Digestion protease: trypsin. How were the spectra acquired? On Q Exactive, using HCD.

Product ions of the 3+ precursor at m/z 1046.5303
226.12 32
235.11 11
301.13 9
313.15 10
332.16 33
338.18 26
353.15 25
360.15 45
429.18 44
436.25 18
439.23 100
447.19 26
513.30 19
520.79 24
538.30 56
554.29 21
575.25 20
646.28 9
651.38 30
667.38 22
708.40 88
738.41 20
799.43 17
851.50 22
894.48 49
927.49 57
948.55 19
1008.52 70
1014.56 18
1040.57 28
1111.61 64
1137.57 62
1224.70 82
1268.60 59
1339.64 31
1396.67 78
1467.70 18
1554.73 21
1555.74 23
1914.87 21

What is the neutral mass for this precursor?
Result 3136.569 Da; calc: (m/z − 1.00728) × 3.

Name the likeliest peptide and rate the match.
- YPLPQSLQLALPDFSAGAMENWGLVTYR, 99%

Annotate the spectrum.
226.12: PQ internal
235.11: FS internal
301.13: NW internal
313.15: PQS internal
338.18: y2
360.15: PDF internal
436.25: PLPQ internal
439.23: y3
447.19: PDFS internal
538.30: y4
554.29: PQSLQ internal
575.25: PDFSAG internal
651.38: y5
667.38: PQSLQL internal
708.40: y6
799.43: b7
894.48: y7
927.49: b8
1008.52: y8
1040.57: b9
1111.61: b10
1137.57: y9
1224.70: b11
1268.60: y10
1339.64: y11
1396.67: y12
1467.70: y13
1554.73: y14
1555.74: y14 13C

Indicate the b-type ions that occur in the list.
b7, b8, b9, b10 and b11.